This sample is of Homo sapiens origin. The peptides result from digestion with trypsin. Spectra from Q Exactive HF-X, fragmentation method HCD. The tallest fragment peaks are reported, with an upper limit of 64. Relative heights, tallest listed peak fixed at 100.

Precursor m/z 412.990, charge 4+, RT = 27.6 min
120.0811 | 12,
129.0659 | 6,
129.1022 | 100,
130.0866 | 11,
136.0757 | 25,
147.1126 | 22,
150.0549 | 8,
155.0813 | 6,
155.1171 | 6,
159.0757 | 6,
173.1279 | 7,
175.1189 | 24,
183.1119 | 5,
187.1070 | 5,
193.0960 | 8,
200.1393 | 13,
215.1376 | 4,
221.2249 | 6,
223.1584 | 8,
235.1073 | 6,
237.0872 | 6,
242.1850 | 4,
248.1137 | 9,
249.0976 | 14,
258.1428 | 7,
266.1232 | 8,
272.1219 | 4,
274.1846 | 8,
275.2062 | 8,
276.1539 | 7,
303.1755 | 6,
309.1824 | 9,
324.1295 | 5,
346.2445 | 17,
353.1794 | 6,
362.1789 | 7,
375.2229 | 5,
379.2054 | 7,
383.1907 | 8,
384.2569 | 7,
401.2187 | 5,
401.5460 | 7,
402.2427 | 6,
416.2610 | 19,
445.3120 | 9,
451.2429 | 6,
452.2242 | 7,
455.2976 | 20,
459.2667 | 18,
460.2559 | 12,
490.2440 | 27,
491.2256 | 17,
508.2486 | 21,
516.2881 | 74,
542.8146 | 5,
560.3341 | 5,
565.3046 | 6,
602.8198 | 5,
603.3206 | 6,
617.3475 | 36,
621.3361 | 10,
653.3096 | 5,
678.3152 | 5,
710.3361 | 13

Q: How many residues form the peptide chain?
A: 16 residues long.

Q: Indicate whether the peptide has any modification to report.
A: No.

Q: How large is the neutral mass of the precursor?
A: M = (m/z − 1.00728) × 4 = 1647.931 Da.

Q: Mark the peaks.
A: y1 +K at 147.1126; y2 +K at 275.2062; y3 +A at 346.2445; y4 +V at 445.3120; y4^2 at 223.1584; y5 +D at 560.3341; y6 +G at 617.3475; y6^2 at 309.1824; y11^2 at 542.8146; b2 +IK at 242.1850; b5 +GEH at 565.3046; b9^2 at 460.2559; b12^2 +IGD at 602.8198; y1-18 at 129.1022; y1-17 at 130.0866; b9-18^2 at 451.2429; b12^2 isotope at 603.3206

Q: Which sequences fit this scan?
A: IKGEHPGLSIGDVAKK
Assignment confidence: 0.99
Close rivals: none
Looks chimeric with: QHLEITGGQVR [z=3] - y1 at 175.1189; b2 at 266.1232; y2 at 274.1846; b3 at 379.2054; y3 at 402.2427; y4 at 459.2667; b4 at 508.2486; y5 at 516.2881; b5 at 621.3361